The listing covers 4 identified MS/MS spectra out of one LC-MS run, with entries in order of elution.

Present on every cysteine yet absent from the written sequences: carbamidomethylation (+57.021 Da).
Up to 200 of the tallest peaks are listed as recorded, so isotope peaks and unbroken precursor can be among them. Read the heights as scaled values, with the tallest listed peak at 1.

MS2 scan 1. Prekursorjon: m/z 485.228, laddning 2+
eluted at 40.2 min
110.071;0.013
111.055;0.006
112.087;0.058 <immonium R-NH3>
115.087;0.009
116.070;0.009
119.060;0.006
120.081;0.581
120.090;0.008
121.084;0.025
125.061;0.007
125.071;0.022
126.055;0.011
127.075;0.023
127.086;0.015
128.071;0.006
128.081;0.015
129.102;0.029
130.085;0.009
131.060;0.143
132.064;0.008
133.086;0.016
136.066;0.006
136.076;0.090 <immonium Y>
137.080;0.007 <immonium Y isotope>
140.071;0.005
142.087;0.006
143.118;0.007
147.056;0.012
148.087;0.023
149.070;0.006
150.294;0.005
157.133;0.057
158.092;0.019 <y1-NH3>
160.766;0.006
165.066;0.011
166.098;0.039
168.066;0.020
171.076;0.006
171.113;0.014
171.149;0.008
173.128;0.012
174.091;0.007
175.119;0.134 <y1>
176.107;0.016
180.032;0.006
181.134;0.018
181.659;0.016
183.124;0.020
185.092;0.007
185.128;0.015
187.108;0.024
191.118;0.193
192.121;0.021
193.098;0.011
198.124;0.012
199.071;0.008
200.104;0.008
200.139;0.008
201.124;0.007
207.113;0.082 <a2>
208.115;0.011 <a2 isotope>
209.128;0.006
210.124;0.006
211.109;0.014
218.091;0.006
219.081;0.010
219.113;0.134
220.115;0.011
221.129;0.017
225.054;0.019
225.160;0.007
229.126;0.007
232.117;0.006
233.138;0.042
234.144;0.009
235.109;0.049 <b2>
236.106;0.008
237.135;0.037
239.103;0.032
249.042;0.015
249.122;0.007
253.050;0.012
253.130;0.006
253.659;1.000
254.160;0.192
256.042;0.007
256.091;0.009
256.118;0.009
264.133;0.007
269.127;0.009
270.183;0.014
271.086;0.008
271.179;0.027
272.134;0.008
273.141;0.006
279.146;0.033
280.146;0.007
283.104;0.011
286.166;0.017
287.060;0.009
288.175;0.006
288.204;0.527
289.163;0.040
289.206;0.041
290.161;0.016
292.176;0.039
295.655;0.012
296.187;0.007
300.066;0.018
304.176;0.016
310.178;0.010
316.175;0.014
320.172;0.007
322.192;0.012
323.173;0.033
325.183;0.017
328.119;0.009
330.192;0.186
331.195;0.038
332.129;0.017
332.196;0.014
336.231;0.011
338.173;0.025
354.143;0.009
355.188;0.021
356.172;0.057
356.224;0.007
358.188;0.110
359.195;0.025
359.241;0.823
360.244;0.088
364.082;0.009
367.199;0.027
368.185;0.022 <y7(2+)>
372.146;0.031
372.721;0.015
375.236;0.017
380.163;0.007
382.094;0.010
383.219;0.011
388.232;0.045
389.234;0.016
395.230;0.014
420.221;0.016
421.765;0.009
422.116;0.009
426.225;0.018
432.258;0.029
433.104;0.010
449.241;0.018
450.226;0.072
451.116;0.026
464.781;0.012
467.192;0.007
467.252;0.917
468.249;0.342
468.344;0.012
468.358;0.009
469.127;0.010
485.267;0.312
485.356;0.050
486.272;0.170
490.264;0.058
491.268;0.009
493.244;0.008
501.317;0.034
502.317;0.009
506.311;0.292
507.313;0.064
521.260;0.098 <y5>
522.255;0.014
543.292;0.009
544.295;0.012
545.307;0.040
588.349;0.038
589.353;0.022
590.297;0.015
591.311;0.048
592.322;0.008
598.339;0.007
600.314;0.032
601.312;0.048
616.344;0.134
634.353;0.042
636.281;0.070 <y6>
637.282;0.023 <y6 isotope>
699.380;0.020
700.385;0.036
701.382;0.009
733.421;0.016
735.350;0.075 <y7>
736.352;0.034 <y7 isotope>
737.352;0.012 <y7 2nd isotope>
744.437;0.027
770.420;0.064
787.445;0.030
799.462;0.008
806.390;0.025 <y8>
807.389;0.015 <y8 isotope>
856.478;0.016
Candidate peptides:
  YAVDGTMGR | 90%
Molecular formula: C40H64N12O14S
Monoisotopic mass: 968.4386 Da
Likely interfering peptide: IGVVGPNGAGK (2+, m/z 484.78): 171.113: b2; 270.183: b3; 332.196: y4; 543.292: y6; 600.314: y7; 699.380: y8

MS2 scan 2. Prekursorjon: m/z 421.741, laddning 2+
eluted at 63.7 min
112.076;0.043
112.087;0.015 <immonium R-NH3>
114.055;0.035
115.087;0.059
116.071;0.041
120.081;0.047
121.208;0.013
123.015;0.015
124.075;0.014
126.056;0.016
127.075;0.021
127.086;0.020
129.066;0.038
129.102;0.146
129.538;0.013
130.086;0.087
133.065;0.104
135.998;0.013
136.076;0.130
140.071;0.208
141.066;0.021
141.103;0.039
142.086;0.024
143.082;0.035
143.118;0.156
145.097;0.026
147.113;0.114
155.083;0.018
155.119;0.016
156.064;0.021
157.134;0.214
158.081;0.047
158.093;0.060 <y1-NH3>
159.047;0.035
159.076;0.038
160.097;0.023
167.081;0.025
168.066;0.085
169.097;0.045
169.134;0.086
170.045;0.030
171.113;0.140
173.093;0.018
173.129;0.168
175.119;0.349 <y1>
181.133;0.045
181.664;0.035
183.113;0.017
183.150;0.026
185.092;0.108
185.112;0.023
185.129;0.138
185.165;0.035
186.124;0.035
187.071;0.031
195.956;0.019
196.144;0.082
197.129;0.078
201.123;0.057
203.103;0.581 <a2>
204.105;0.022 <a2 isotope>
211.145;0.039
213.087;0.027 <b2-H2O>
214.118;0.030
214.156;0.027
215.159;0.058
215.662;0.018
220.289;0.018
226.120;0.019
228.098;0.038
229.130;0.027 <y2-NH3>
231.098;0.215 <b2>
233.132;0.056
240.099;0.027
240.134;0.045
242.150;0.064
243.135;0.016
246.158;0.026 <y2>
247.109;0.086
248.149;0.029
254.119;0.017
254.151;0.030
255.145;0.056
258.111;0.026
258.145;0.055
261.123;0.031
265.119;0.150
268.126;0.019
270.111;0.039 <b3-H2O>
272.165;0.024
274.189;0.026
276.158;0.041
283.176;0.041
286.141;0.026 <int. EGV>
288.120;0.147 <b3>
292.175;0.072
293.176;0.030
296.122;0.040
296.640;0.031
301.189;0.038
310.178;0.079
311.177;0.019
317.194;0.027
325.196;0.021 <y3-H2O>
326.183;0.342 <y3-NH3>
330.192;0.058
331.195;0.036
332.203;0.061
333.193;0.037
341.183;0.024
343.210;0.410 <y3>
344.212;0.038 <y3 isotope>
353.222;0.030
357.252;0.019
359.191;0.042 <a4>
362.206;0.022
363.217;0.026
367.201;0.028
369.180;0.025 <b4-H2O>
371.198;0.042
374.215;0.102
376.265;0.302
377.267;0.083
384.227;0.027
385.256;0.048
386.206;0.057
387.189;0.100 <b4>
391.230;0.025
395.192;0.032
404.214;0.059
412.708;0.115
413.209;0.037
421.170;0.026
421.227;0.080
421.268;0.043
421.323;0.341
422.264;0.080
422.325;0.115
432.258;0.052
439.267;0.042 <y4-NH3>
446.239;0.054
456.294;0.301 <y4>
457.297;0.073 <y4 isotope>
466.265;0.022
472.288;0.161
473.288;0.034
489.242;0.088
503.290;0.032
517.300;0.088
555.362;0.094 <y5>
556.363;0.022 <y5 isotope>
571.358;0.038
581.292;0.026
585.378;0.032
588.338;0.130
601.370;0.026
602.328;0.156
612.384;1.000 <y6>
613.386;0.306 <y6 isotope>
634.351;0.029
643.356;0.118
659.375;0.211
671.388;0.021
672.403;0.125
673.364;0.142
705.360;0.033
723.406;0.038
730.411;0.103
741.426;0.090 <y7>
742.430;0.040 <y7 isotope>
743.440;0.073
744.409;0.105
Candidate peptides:
  TEGVIPAR | 99%
Molecular formula: C36H63N11O12
Monoisotopic mass: 841.4658 Da
Likely interfering peptide: LAAALQEK (2+, m/z 422.25): 147.113: y1; 185.129: b2; 276.158: y2; 404.214: y3; 517.300: y4; 588.338: y5; 659.375: y6; 730.411: y7

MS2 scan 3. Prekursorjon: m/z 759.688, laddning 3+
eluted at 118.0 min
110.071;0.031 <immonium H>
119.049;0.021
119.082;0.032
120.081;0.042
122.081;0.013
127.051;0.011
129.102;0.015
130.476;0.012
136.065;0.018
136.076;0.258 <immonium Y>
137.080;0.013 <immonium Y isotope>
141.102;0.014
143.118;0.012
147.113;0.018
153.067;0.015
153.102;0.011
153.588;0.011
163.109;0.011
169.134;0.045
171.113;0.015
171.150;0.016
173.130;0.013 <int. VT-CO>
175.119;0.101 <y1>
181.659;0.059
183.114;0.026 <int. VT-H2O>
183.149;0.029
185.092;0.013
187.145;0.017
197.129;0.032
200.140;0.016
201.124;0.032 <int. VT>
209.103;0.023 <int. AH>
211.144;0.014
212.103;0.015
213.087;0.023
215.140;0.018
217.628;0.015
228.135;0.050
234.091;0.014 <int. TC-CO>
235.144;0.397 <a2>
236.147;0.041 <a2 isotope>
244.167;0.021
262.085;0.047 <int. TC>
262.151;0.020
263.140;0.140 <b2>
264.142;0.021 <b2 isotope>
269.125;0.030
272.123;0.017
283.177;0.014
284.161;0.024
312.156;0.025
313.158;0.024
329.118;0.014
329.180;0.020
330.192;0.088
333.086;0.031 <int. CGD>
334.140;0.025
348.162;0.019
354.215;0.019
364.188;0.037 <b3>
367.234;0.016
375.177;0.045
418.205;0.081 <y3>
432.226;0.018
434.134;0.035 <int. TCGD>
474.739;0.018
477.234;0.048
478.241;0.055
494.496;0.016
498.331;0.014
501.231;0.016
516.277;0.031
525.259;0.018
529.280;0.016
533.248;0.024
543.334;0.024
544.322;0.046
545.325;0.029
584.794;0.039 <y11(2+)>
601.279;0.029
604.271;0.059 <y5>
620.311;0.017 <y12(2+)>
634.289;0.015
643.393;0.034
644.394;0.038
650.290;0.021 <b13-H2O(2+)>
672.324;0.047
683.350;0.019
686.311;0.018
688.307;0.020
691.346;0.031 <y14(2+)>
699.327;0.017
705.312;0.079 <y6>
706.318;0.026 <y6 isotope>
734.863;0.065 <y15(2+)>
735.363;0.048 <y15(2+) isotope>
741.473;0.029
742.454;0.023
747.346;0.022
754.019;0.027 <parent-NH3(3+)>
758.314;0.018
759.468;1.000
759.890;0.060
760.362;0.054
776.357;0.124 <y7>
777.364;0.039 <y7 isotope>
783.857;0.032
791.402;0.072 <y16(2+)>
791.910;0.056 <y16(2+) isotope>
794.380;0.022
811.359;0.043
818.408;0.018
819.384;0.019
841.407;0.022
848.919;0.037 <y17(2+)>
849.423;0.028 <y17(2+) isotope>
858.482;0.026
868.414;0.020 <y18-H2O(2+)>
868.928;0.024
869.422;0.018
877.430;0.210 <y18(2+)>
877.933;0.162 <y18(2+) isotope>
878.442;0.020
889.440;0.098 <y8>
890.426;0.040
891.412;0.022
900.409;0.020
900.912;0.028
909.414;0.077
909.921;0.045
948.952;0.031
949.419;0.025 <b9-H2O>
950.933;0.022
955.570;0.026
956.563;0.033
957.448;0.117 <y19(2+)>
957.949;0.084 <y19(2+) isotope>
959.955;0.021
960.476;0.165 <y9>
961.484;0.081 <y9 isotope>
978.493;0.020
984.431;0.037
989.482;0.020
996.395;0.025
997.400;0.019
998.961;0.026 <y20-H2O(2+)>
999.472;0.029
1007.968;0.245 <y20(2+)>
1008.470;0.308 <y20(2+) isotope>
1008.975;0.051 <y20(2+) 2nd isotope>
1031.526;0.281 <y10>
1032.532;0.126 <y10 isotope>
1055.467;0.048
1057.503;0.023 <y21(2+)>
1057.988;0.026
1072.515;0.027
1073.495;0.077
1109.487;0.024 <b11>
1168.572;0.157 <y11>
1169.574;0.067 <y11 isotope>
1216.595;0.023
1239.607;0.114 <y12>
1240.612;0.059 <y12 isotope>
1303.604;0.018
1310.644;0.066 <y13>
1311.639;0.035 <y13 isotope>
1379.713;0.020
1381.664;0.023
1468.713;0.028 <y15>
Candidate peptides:
  YVTCGDLSAAAHAALATADQDR | 99%
Molecular formula: C94H149N29O35S
Monoisotopic mass: 2276.0492 Da

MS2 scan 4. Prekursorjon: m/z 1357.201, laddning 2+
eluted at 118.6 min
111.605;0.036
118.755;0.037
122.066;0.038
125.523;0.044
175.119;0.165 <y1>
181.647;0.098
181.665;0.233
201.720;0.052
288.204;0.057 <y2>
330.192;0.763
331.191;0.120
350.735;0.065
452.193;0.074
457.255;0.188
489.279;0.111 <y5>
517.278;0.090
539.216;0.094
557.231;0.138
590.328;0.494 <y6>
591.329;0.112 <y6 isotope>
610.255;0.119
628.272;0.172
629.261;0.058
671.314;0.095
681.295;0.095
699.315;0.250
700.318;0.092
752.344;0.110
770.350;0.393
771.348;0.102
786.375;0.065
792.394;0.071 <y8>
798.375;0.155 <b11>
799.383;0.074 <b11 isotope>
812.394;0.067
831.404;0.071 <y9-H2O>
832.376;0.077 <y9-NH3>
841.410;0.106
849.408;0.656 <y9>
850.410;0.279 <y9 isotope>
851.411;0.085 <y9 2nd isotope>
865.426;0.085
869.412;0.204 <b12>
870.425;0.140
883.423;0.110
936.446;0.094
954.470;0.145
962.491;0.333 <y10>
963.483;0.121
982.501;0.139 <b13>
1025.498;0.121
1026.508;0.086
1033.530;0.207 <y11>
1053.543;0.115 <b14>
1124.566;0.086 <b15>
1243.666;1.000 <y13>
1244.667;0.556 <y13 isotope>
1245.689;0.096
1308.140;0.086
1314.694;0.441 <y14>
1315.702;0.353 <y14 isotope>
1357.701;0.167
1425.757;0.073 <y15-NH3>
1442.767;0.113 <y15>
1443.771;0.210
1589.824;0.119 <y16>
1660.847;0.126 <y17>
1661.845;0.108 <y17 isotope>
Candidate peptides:
  VPGGSGGGSAAALAAFQAPLAIGSDTGGSIR | 99%
Molecular formula: C116H189N35O40
Monoisotopic mass: 2712.3831 Da

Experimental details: The biological material was derived from Mycobacterium tuberculosis H37Rv. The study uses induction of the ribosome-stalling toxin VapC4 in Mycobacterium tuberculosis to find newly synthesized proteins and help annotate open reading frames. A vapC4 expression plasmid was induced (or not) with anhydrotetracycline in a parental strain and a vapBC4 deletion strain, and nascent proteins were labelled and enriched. The digesting enzyme was trypsin. The experiment used Orbitrap Eclipse as its mass spectrometer.